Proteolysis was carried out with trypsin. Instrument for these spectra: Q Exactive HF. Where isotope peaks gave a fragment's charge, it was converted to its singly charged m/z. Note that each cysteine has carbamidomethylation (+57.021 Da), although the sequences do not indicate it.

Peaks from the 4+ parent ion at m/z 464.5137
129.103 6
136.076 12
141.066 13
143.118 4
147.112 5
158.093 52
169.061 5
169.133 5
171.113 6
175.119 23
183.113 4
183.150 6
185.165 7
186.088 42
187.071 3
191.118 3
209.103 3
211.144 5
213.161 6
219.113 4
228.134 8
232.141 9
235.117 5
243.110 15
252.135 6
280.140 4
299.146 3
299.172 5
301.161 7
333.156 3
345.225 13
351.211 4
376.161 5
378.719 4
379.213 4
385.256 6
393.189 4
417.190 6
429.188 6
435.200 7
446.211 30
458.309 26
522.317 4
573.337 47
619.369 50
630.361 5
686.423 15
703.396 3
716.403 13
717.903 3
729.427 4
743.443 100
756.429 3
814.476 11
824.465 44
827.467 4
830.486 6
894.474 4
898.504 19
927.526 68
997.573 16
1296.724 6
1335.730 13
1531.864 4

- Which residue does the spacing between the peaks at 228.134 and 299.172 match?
  Subtraction gives 71.038, which matches the residue mass of alanine (A) (71.037).

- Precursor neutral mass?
  That works out to 1854.026 Da: (m/z − 1.00728) × 4.

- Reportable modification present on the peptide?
  Modifications to report: none.

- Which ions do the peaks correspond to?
  y1 +R = 175.12, y3 +PI = 385.26, y4 +H = 522.32, y5 +P = 619.37, y6 +H = 756.43, y6++ = 378.72, y7 +A = 827.47, y8 +A = 898.50, y9 +V = 997.57, y12 +GEI = 1296.72, b2 +LN = 228.13, b3 +A = 299.17, y1-NH3 = 158.09, int(AAH) = 280.14, int(NAF) = 333.16, int(VAAH) = 379.21

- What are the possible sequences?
  LNAFLGEIVAAHPHPIR, 99%

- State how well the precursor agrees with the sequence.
  The calculated m/z comes out at 464.5139, for an error of -0.4 ppm.